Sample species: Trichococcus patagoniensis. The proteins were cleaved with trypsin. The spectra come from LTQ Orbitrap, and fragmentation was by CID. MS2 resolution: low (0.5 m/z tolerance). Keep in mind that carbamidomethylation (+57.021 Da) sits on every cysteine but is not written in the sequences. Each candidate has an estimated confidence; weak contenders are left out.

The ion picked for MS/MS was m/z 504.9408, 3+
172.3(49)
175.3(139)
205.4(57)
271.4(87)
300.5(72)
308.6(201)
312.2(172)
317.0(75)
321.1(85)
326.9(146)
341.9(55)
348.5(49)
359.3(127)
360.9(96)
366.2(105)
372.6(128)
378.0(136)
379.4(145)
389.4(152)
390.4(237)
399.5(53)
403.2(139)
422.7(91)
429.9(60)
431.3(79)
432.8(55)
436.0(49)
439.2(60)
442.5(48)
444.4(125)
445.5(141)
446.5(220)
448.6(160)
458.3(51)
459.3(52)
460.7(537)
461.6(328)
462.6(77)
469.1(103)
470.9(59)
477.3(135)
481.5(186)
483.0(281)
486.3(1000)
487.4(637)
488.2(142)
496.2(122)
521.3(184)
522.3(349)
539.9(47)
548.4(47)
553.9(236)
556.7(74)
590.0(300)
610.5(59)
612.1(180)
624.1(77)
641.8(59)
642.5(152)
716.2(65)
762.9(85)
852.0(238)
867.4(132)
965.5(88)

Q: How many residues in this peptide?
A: Residues: 15.

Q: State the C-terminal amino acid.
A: Arginine, R.

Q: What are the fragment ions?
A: 175.3: y1 +R, 390.4: y3 +QS, 548.4: y5 +SA, 642.5: b7, 965.5: b10 +PIL, 444.4: y4-NH3 or a5

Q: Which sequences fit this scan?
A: AAEEAGIPILSAQSR
P(correct): 0.99

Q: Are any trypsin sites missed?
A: Count: 0.

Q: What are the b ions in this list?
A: b7 and b10.